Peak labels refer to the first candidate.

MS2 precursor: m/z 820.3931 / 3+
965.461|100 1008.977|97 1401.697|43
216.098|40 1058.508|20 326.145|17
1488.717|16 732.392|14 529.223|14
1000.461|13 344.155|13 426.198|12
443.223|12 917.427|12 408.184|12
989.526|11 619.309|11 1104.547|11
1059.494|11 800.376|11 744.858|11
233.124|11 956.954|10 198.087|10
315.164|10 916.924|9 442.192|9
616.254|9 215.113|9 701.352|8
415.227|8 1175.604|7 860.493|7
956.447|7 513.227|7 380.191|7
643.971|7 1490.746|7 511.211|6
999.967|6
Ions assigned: y6 = 619.309, y7 = 732.392, y8 = 860.493, y9 = 989.526, y10 = 1104.547, y11 = 1175.604, y13 = 1401.697, y13++ = 701.352, y14 = 1488.717, y14++ = 744.858, y17++ = 916.924, y18++ = 965.461, y19++ = 1008.977, y20++ = 1058.508, b3 = 216.098, b4 = 344.155, b5 = 443.223, y15-NH3++ = 800.376, y18-H2O++ = 956.447, y18-NH3++ = 956.954, y19-H2O++ = 999.967, y19-NH3++ = 1000.461, b3-H2O = 198.087, b4-H2O = 326.145, b5-NH3 = 426.198, b6-NH3 = 513.227, a5 = 415.227, internal SQV = 315.164, internal PSEQ = 442.192, internal PSEQS = 529.223, y17++ isotope = 917.427
Possible sequences:
1. GASQVSPSEQSPEADEKLSGQATR (near certain, 99%)
Modified residues: none | Molecular formula: C99H163N31O42 | Theoretical neutral mass: 2458.1572 Da | Error: +0.1 ppm | Matched intensity: 88% | Backbone bonds with an ion: 13 of 23 | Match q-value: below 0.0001 | Protein match: E3 ubiquitin-protein ligase TTC3 (Ttc3, O88196) | Residues: 1789-1812 | Protein's organism: Mus musculus | Measured neutral mass: 2458.157 Da

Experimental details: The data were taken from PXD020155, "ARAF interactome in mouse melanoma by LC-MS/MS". Biological source: Mus musculus. The sample: strain: NRAS-mutated mouse melanoma cells; material: cultured melanoma cells; medium: HAM F-12 with 10% fetal bovine serum; extract: anti-ARAF immunoprecipitation, on-bead tryptic digest. Protease used: trypsin. MS/MS on Q Exactive HF-X, fragmentation by HCD.